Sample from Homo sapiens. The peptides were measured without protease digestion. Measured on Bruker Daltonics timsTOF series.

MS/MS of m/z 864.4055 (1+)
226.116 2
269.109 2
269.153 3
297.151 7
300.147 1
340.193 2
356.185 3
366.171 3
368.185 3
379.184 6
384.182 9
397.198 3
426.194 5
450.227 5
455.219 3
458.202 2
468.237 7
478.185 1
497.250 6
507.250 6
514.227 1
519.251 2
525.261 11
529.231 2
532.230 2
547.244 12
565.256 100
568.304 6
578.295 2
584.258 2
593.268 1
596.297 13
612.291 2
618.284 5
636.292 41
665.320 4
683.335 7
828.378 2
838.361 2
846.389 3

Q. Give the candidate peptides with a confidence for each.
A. EVAPAGASY (confidence 0.99)

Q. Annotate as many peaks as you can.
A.
y2	269.109
y6	565.256
y7	636.292
b3	300.147
b4	397.198
b5	468.237
b6	525.261
b7	596.297
b8	683.335
y6-H2O	547.244
y7-H2O	618.284
b4-H2O	379.184
b5-H2O	450.227
b6-H2O	507.250
b7-H2O	578.295
b8-H2O	665.320
a7	568.304
parent-H2O	846.389
PAG internal	226.116
APAG internal	297.151
PAGAS internal	384.182